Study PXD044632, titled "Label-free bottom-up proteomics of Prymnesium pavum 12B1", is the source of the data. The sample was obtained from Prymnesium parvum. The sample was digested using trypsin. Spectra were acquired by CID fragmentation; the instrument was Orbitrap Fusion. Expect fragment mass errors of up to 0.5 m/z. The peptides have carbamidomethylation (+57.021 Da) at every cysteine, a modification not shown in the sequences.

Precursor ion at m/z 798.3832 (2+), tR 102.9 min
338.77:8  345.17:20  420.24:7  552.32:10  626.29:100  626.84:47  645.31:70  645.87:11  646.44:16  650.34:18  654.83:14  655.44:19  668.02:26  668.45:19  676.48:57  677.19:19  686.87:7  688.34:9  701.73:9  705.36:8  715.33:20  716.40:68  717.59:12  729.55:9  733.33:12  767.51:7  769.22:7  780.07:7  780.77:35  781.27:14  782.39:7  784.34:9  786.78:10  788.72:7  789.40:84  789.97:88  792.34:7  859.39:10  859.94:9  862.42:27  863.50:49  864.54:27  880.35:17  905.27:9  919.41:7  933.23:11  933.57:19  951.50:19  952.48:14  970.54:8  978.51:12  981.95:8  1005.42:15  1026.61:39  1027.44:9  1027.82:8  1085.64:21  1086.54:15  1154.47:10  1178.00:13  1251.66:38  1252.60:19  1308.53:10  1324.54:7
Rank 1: WGTPQYFAPEMLR
P(correct): 99%
Modifications: none | Intensity explained: 50% | Bond coverage: 7 of 12 | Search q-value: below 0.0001 | Precursor neutral mass: 1594.752 Da | Residues whose order the peaks leave open: W1-T3, P9-M11, L12-R13
Ion assignments: {"b(3)": 345.17, "b(5)-H2O": 552.32, "y(10)^2+": 626.29, "y(5)": 645.31, "b(6)-H2O": 715.33, "y(6)": 716.40, "y(6) iso1": 717.59, "b(6)": 733.33, "p-H2O^2+": 789.40, "b(7)-H2O": 862.42, "y(7)": 863.50, "y(7) iso1": 864.54, "b(7)": 880.35, "b(8)": 951.50, "b(8) iso1": 952.48, "y(8)": 1026.61, "y(8) iso1": 1027.44, "y(9)": 1154.47, "y(10)": 1251.66, "y(10) iso1": 1252.60, "b(11)": 1308.53}